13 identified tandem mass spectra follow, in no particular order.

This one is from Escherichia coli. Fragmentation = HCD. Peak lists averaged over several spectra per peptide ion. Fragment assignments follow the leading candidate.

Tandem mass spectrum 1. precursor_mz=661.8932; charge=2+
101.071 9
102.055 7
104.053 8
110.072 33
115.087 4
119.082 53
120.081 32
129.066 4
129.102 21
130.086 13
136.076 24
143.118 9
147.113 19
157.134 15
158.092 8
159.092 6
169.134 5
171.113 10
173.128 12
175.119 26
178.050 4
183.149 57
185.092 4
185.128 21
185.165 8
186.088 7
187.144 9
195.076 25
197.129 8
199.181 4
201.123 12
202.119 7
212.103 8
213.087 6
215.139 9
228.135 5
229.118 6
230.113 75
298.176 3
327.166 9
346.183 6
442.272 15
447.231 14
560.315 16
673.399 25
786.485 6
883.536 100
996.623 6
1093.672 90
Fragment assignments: y1 at 175.12, y4 at 346.18, y5 at 447.23, y6 at 560.32, y7 at 673.40, y8 at 786.49, y9 at 883.54, y9++ at 442.27, y10 at 996.62, y11 at 1093.67, b2 at 230.11, b3 at 327.17, y1-NH3 at 158.09, b2-H2O at 212.10, b2-NH3 at 213.09, a2 at 202.12, internal IT-CO at 187.14, internal IT-H2O at 197.13, internal IT at 215.14, Q immonium at 101.07
ID: TQPLPILITGGGR
Certainty: 99%
Mods: none
Formula: C59H103N17O17
Intensity explained: 51%
Bond coverage: 9 of 12
Residues whose order the peaks leave open: T1-Q2

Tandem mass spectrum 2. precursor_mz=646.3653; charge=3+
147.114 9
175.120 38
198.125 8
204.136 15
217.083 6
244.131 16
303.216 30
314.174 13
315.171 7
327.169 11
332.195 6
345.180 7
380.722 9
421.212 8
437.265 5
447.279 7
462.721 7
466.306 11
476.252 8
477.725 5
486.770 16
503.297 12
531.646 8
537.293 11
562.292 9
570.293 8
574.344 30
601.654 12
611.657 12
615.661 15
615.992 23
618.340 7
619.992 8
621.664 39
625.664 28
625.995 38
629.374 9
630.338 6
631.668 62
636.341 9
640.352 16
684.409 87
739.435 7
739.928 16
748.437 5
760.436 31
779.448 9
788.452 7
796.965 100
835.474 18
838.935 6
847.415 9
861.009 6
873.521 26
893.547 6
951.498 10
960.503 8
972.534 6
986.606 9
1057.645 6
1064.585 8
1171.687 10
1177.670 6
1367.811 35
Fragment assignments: y1 at 175.12, y2 at 303.22, y4 at 503.30, y6 at 760.44, y6++ at 380.72, y7 at 873.52, y7++ at 437.27, y8 at 986.61, y9 at 1057.65, y10 at 1171.69, y12 at 1367.81, y12++ at 684.41, y13++ at 748.44, y14++ at 796.97, y14+++ at 531.65, y15++ at 861.01, y15+++ at 574.34, b2 at 217.08, b3 at 345.18, b5 at 570.29, b9 at 951.50, b9++ at 476.25, b10 at 1064.59, b11 at 1177.67, y13-H2O++ at 739.44, y13-NH3++ at 739.93, y14-NH3++ at 788.45, b3-H2O at 327.17, internal DK at 244.13
ID: TDKPQPVNALLKEAEKR
Certainty: 99%
Mods: none
Formula: C84H145N25O27
Intensity explained: 54%
Bond coverage: 12 of 16
Residues whose order the peaks leave open: T1-D2, P6-V7, K12-E13, A14-E15

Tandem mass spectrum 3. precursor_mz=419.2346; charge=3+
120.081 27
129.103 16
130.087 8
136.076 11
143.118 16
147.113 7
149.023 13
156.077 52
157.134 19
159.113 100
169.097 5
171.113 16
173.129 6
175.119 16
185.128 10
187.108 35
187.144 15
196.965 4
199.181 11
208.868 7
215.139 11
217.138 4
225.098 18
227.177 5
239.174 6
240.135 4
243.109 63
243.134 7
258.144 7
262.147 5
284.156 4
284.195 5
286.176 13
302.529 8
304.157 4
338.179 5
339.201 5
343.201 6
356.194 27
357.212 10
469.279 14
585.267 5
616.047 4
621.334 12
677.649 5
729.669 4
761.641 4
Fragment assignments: y1 at 156.08, y2 at 243.11, y3 at 356.19, y4 at 469.28, b2 at 187.11, b3 at 286.18, b4 at 357.21, y2-H2O at 225.10, y3-H2O at 338.18, b2-H2O at 169.10, b4-H2O at 339.20, a2 at 159.11, internal VA-CO at 143.12, internal AL-CO at 157.13, internal VA at 171.11, internal AL at 185.13, internal TI-CO at 187.14, internal II-CO at 199.18, internal TI at 215.14, internal II at 227.18, internal LE at 243.13, internal VAL at 284.20
ID: SVVALESTIISH
Certainty: 99%
Mods: none
Formula: C55H94N14O19
Intensity explained: 70%
Bond coverage: 7 of 11
Residues whose order the peaks leave open: S1-V2, L5-T8

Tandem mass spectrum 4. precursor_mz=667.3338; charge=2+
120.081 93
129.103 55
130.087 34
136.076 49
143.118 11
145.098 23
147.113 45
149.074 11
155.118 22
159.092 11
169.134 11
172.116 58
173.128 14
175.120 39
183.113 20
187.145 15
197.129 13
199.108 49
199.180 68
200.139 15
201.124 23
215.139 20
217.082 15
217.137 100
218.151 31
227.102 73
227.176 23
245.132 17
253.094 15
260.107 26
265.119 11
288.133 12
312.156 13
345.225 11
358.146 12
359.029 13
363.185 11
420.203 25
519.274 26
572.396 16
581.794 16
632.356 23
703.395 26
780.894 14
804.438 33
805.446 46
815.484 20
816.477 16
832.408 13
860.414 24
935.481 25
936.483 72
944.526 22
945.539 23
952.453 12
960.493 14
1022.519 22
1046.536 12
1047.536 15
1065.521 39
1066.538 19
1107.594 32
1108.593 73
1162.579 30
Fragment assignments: y1 at 175.12, y3 at 363.19, y4 at 420.20, y5 at 519.27, y6 at 632.36, y7 at 703.40, y8 at 804.44, y9 at 935.48, a2 at 145.10
ID: TAPEMTALVGGMR
Certainty: 90%
Mods: none
Formula: C55H96N16O18S2
Intensity explained: 13%
Bond coverage: 8 of 12
Residues whose order the peaks leave open: T1-E4, G11-M12

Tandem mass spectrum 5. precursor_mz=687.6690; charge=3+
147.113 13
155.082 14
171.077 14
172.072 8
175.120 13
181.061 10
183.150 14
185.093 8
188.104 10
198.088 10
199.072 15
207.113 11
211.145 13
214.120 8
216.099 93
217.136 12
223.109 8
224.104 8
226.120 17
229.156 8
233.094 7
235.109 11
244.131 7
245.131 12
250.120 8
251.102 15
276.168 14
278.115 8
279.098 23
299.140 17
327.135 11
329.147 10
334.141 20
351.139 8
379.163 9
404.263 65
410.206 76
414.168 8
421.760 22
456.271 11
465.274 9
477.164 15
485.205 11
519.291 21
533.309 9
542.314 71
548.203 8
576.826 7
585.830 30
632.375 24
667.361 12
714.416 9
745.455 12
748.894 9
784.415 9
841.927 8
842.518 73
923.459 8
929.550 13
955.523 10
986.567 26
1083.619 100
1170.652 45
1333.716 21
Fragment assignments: y1 at 147.11, y3 at 404.26, y4 at 519.29, y5 at 632.38, y6 at 745.46, y7 at 842.52, y7++ at 421.76, y8 at 929.55, y8++ at 465.27, y9 at 986.57, y10 at 1083.62, y10++ at 542.31, y11 at 1170.65, y11++ at 585.83, y12 at 1333.72, y12++ at 667.36, y13++ at 748.89, y14++ at 784.42, y15++ at 841.93, y16++ at 923.46, b2 at 216.10, b3 at 379.16, y8-H2O++ at 456.27, y10-H2O++ at 533.31, y11-H2O++ at 576.83, b2-H2O at 198.09, b2-NH3 at 199.07, b4-NH3 at 477.16, b5-NH3 at 548.20, a2 at 188.10, internal PG at 155.08, internal PL-CO at 183.15, internal SP at 185.09, internal AY-CO at 207.11, internal PL at 211.15, internal YS-CO at 223.11, internal YS-H2O at 233.09, internal AY at 235.11, internal NY-CO at 250.12, internal YS at 251.10, internal NY at 278.12, internal YD at 279.10, internal YY-CO at 299.14, internal YY at 327.14, internal SPGS at 329.15, internal YYS at 414.17, internal AYYS at 485.21
ID: TNYDAYYSPGSPLLDTRK
Certainty: 99%
Mods: none
Formula: C92H137N23O31
Intensity explained: 79%
Bond coverage: 15 of 17
Residues whose order the peaks leave open: T1-N2, T16-R17

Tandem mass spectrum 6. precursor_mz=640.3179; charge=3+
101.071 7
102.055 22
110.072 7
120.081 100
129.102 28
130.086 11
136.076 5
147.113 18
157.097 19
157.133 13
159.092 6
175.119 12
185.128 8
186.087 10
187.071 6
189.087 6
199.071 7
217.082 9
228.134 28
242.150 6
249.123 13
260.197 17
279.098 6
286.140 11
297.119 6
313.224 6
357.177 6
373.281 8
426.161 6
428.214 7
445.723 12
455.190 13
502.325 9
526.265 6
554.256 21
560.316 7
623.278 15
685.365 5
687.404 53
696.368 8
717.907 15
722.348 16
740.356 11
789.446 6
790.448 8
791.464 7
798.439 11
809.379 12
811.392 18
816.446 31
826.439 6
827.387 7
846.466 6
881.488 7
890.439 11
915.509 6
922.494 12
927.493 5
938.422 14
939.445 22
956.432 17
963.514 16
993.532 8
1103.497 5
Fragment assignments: y1 at 147.11, y2 at 260.20, y3 at 373.28, y4 at 502.33, y6 at 687.40, y7 at 816.45, y8 at 963.51, b2 at 189.09, b4 at 455.19, b5 at 554.26, b7 at 740.36, b8 at 827.39, b9 at 956.43, b10 at 1103.50, y1-H2O at 129.10, y1-NH3 at 130.09, y7-H2O at 798.44, b6-H2O at 623.28, b7-H2O at 722.35, b8-H2O at 809.38, b9-H2O at 938.42, a5 at 526.27, internal GQ at 186.09, internal EG at 187.07, internal SE-H2O at 199.07, internal SE at 217.08, internal GQEI at 428.21, Q immonium at 101.07, E immonium at 102.06, H immonium at 110.07, F immonium at 120.08
ID: TSEHVSVSEFEGQEILK
Certainty: 99%
Mods: none
Formula: C83H131N21O31
Intensity explained: 62%
Bond coverage: 12 of 16
Residues whose order the peaks leave open: T1-S2, E3-H4, S6-V7, G12-Q13

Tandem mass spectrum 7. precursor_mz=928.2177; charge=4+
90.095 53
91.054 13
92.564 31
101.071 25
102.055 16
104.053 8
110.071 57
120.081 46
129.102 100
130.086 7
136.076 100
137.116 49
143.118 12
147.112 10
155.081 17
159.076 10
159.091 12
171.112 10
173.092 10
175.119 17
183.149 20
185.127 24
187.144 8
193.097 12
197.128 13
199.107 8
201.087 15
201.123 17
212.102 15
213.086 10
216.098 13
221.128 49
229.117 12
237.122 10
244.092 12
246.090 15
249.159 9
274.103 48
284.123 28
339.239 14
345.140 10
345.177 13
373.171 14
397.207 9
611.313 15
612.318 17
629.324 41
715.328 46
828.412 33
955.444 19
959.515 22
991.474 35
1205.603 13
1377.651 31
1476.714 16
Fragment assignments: y1 at 175.12, y5 at 612.32, y6 at 715.33, y7 at 828.41, y8 at 991.47, y10 at 1205.60, y12 at 1377.65, y13 at 1476.71, b2 at 159.08, b3 at 274.10, b4 at 373.17, b6 at 629.32, b9 at 955.44, b6-H2O at 611.31, a4 at 345.18, internal PG at 155.08, internal TP-CO at 171.11, internal TA at 173.09, internal TP at 199.11, internal VT at 201.12, internal PN at 212.10, internal DP at 213.09, internal TN at 216.10, internal EV at 229.12, internal NE at 244.09, internal PGE at 284.12, internal PIK at 339.24, internal TNE at 345.14, internal PGEI at 397.21, Q immonium at 101.07, E immonium at 102.06, H immonium at 110.07, Y immonium at 136.08
ID: TGDVKQPNDPGEITNEVTPIKVGDTLYLCTAHQR
Certainty: 90%
Mods: none
Formula: C159H257N45O55S
Intensity explained: 58%
Bond coverage: 13 of 33
Residues whose order the peaks leave open: T1-G2, K5-Q6, P7-D9, P10-K21, G23-D24, T25-L26, T30-Q33

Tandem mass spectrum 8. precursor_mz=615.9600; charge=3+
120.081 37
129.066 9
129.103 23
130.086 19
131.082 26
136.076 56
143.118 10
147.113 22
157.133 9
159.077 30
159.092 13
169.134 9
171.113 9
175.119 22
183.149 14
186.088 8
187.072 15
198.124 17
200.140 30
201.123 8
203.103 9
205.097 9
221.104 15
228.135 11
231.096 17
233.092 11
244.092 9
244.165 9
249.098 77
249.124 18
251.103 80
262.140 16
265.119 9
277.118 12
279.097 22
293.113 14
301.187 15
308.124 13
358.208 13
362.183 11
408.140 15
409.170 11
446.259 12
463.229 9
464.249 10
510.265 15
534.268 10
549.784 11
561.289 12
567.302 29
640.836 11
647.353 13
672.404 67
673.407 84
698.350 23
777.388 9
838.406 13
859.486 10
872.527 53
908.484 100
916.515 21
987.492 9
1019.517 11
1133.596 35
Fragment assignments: y1 at 147.11, y2 at 262.14, y4 at 446.26, y5 at 561.29, y6 at 698.35, y8 at 908.48, y10 at 1133.60, y10++ at 567.30, y11++ at 640.84, b2 at 159.08, y1-H2O at 129.10, y1-NH3 at 130.09, y9-NH3 at 1019.52, y9-NH3++ at 510.27, a2 at 131.08, internal N(deam)YE at 408.14, internal PLHD at 463.23, internal PLHDA at 534.27, internal PLHDAL at 647.35, F immonium at 120.08, Y immonium at 136.08
ID: TGN(deam)YEFPQPLHDALDK
Certainty: 99%
Mods: deamidation on N3
Formula: C83H120N20O28
Intensity explained: 38%
Bond coverage: 9 of 15
Residues whose order the peaks leave open: T1-G2, N3-E5, P7-Q8, P9-L10, A13-L14

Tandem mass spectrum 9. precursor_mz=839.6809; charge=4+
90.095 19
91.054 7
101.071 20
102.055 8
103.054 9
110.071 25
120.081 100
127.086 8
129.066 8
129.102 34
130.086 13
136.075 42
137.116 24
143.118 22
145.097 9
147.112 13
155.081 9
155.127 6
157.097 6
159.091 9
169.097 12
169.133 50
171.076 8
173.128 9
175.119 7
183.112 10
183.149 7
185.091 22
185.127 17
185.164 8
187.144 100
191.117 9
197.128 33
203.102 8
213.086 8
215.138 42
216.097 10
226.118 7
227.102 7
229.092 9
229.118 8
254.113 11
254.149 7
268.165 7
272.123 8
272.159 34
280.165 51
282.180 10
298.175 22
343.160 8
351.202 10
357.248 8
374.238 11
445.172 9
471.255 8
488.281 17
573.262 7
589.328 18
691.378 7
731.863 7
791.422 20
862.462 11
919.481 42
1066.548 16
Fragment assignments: y1 at 147.11, y3 at 374.24, y4 at 488.28, y5 at 589.33, y8 at 862.46, y9 at 919.48, y10 at 1066.55, b2 at 215.14, b3 at 272.16, b14++ at 731.86, y1-H2O at 129.10, y1-NH3 at 130.09, y4-NH3 at 471.26, b2-H2O at 197.13, b3-H2O at 254.15, a2 at 187.14, internal GA-CO at 101.07, internal GA at 129.07, internal AP at 169.10, internal TT-H2O at 185.09, internal TT at 203.10, internal TN at 216.10, internal NN at 229.09, internal LD at 229.12, internal APV at 268.17, internal PVT-H2O at 280.17, internal PVT at 298.18, internal GLDG at 343.16, internal NNDT at 445.17, F immonium at 120.08
ID: TLGLDGFSVKNNDTVTTSAPVTAFGATTTNNIK
Certainty: 90%
Mods: none
Formula: C145H235N39O52
Intensity explained: 62%
Bond coverage: 10 of 32
Residues whose order the peaks leave open: T1-L2, L4-T14, V15-A23, A26-T28, N31-I32

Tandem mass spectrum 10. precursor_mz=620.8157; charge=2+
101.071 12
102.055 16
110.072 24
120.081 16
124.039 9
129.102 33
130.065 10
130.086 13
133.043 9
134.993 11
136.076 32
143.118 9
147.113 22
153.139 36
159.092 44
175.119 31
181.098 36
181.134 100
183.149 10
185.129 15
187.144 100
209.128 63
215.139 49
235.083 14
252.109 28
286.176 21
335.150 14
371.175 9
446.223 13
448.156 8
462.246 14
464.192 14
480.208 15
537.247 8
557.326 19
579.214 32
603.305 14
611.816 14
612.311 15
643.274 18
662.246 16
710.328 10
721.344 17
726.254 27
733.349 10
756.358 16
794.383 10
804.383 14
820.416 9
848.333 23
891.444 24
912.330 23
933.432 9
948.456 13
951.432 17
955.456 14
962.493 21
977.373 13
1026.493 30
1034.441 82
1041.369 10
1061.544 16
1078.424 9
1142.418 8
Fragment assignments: y1 at 147.11, y4 at 480.21, y5 at 643.27, y6 at 756.36, y8 at 955.46, y9 at 1026.49, b2 at 215.14, b3 at 286.18, y1-H2O at 129.10, y1-NH3 at 130.09, y7-CH4SO at 820.42, y9-CH4SO at 962.49, a2 at 187.14, prec-H2O++ at 611.82, Q immonium at 101.07, E immonium at 102.06, Y immonium at 136.08, prec-H2O++ isotope at 612.31
ID: TLAAQLYGEM(ox)K
Certainty: 99%
Mods: oxidation on M10
Formula: C54H89N13O18S
Intensity explained: 32%
Bond coverage: 6 of 10
Residues whose order the peaks leave open: T1-L2, A4-Q5, G8-M10

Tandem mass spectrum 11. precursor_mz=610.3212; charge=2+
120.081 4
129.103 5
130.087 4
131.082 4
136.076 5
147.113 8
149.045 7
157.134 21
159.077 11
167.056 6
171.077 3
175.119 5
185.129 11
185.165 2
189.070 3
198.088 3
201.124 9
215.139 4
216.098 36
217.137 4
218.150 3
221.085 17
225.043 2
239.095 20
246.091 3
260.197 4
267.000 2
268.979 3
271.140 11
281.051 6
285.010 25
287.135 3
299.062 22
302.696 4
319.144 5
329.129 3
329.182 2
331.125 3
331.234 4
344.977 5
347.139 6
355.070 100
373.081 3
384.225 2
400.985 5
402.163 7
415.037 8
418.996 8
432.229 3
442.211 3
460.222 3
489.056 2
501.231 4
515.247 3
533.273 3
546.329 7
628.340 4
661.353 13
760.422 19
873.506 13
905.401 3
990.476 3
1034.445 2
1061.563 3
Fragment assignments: y1 at 147.11, y2 at 260.20, y3 at 331.23, y5 at 546.33, y6 at 661.35, y7 at 760.42, y8 at 873.51, y10 at 1061.56, b2 at 159.08, b3 at 216.10, b4 at 347.14, b5 at 460.22, y1-H2O at 129.10, y1-NH3 at 130.09, b3-H2O at 198.09, b4-H2O at 329.13, b5-H2O at 442.21, a2 at 131.08, a4 at 319.14, a5 at 432.23, internal GGM at 246.09, internal SQA at 287.14, internal DSQ at 331.13, internal DSQA at 402.16
ID: TGGMLVDSQAIK
Certainty: 99%
Mods: none
Formula: C51H90N14O18S
Intensity explained: 33%
Bond coverage: 9 of 11
Residues whose order the peaks leave open: T1-G2, S8-Q9

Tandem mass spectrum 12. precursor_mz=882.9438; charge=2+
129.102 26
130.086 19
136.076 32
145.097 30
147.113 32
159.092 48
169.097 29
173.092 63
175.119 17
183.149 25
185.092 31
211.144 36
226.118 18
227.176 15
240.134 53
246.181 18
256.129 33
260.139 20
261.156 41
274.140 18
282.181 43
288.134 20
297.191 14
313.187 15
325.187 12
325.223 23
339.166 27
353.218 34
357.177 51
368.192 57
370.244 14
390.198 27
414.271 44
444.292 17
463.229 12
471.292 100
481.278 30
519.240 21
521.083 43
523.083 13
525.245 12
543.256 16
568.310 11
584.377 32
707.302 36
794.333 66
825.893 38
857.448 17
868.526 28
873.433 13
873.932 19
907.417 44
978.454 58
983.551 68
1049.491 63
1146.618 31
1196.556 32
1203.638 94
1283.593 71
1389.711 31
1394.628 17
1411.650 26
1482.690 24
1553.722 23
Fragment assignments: y1 at 147.11, y2 at 246.18, y4 at 414.27, y5 at 471.29, y6 at 584.38, b2 at 173.09, b3 at 274.14, y1-H2O at 129.10, y1-NH3 at 130.09, b3-H2O at 256.13, b4-H2O at 357.18, b5-H2O at 543.26, a2 at 145.10, prec-H2O++ at 873.93, internal GPA at 226.12, internal GPAV at 325.19, Y immonium at 136.08, W immonium at 159.09
ID: TATTWGYN(deam)GN(deam)LLGPAVK
Certainty: 90%
Mods: deamidation on N8 and deamidation on N10
Formula: C80H121N19O26
Intensity explained: 29%
Bond coverage: 7 of 16
Residues whose order the peaks leave open: T1-A2, T4-L11, P14-A15

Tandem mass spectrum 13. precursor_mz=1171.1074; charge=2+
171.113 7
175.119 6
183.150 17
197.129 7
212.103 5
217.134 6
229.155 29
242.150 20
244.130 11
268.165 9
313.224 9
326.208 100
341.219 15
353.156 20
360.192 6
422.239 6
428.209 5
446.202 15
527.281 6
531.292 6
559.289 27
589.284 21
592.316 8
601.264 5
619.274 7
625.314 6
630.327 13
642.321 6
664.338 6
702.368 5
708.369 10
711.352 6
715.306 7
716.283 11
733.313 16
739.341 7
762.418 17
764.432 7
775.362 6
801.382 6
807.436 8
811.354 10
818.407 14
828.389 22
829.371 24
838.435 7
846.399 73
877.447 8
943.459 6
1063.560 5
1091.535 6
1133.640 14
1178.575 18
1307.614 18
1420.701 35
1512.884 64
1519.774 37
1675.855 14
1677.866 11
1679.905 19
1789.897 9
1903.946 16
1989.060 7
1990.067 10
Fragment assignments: y5 at 589.28, y6 at 702.37, y9 at 1063.56, y14 at 1677.87, y17 at 1989.06, b3 at 353.16, b6 at 664.34, y17 isotope at 1990.07
ID: TNHPITPQELFFLTLPDETK
Certainty: 90%
Mods: none
Formula: C108H165N25O33
Intensity explained: 9%
Bond coverage: 5 of 19
Residues whose order the peaks leave open: T1-H3, P4-T6, P7-F11, F12-T14, P16-K20